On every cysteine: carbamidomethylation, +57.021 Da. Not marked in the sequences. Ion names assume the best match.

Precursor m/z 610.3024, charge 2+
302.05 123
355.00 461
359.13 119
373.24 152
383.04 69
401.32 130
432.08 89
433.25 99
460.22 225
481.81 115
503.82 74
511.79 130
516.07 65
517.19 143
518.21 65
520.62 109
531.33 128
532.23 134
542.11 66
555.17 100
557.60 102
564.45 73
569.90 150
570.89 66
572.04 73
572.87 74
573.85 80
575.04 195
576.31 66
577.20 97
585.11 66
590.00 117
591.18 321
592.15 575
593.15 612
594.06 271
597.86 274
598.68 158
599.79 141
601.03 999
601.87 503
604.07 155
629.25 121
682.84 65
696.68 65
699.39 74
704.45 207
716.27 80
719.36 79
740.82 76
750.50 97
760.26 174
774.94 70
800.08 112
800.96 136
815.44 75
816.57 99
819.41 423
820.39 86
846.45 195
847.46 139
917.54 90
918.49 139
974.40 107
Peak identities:
601.03 → p-H2O++
819.41 → y7
591.18 → y5
460.22 → y4
704.45 → y6
760.26 → b7
373.24 → a4
918.49 → y8
302.05 → b3
629.25 → b6
359.13 → y3
974.40 → b9
820.39 → y7 isotope
383.04 → b4-H2O
516.07 → b5
Proposed sequence: ADDVDLMTIAR
Reliability: 0.99
Precursor error: -1.0 ppm | Share of listed intensity explained: 32% | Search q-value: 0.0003 | Precursor neutral mass: 1218.590 Da | Stretches of unproven order: A1-D3, A10-R11

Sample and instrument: The digest was prepared with trypsin. These are CID spectra. MS2 resolution: low (0.5 m/z tolerance).